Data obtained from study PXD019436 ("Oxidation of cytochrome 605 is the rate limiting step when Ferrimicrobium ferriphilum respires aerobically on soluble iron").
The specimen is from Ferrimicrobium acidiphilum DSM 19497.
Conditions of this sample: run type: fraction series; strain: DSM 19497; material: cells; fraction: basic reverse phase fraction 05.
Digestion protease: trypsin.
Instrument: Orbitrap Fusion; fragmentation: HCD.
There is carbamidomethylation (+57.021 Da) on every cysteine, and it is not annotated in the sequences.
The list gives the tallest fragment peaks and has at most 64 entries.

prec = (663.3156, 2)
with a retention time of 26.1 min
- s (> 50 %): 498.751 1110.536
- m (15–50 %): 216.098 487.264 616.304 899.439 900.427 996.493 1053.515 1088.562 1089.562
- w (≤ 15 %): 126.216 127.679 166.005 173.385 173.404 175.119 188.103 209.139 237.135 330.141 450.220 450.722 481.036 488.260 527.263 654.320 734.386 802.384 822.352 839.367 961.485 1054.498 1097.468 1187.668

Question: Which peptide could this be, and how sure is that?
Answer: NTGGPPWEPSQR [very high, 99%]

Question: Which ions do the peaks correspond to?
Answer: 175.12 y1, 487.26 y4, 616.30 y5, 802.38 y6, 899.44 y7, 450.22 y7²⁺, 996.49 y8, 498.75 y8²⁺, 1053.52 y9, 527.26 y9²⁺, 1110.54 y10, 216.10 b2, 330.14 b4, 839.37 b8, 822.35 b8-NH3, 188.10 a2, 654.32 parent-H2O²⁺

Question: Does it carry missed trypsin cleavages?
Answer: No missed cleavages.

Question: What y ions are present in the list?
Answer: y1, y4, y5, y6, y7, y8, y9 and y10.

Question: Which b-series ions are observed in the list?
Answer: b2, b4 and b8.

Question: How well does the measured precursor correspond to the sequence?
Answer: The mass error is +0.5 ppm, as the calculated m/z is 663.3153.